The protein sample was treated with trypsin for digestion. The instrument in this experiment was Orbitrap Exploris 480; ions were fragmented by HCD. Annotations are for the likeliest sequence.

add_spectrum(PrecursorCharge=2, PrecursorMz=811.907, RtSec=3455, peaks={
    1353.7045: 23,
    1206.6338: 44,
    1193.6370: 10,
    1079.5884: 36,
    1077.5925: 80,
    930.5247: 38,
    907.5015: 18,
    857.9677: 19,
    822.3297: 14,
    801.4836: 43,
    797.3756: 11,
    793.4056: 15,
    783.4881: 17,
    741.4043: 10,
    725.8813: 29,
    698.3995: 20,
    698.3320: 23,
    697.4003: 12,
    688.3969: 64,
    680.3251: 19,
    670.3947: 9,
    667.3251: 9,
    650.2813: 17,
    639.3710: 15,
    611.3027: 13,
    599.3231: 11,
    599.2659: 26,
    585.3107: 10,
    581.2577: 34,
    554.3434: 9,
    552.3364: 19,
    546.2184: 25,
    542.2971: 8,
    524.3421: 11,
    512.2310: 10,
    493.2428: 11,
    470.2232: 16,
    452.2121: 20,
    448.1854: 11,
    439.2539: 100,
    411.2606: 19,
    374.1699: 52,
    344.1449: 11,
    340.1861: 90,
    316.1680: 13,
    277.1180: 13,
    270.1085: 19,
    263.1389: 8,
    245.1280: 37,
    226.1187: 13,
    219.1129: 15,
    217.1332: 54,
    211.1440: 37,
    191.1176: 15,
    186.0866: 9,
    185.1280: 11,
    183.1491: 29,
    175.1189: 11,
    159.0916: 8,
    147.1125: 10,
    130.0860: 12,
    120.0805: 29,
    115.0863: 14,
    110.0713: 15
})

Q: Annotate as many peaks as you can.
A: {"Imm-F": 120.08, "y1-NH3": 130.09, "y1": 147.11, "b3": 270.11, "internal PFE": 374.17, "b5": 546.22, "internal PFEFE": 650.28, "y7": 688.40, "y13 2+": 725.88, "y8": 801.48, "b7": 822.33, "y9": 930.52, "y10": 1077.59, "y11": 1206.63, "y12": 1353.70}

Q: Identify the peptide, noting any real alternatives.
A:
* GDPFEFELGSGQVIK 0.99